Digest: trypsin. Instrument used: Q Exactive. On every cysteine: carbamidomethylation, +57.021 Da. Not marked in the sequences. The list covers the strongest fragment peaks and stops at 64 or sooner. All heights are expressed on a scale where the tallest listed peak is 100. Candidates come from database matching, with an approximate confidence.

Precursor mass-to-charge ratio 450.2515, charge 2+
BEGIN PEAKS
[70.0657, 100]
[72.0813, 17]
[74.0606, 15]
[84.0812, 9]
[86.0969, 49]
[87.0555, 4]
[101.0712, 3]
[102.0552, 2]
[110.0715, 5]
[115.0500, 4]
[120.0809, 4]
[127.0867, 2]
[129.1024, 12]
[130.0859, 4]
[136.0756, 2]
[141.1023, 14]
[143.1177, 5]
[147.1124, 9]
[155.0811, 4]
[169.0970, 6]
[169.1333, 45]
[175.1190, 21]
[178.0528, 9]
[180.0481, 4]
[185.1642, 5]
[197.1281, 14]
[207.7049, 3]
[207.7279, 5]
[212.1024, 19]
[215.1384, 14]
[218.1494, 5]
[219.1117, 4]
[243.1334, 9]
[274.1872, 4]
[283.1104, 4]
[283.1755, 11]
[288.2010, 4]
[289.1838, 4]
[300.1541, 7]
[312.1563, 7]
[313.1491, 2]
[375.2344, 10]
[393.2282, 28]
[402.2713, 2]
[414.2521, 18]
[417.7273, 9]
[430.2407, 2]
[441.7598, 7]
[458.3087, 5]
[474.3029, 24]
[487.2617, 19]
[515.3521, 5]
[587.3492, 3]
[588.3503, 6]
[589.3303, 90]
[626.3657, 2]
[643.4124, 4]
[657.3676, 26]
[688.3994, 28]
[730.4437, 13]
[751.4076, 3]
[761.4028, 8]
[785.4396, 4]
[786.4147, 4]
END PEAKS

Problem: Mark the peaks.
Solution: 70.0657 [P immonium], 72.0813 [V immonium], 74.0606 [T immonium], 87.0555 [a2], 115.0500 [b2], 127.0867 [internal GP-CO], 155.0811 [internal GP], 169.1333 [internal PV-CO], 175.1190 [y1], 197.1281 [internal PV], 212.1024 [b3], 274.1872 [y2], 312.1563 [internal PVD], 375.2344 [y3], 393.2282 [y7++], 474.3029 [y4], 589.3303 [y5], 688.3994 [y6]

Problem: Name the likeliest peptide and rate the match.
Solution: GGPVDVTVR [almost certain, 99%]

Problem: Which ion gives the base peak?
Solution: At m/z 70.0657: P immonium, corresponding to the immonium ion of proline.

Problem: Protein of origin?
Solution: Glycosyl transferase (RAM_38040, A0A9R0P4J2), residues 13 to 21.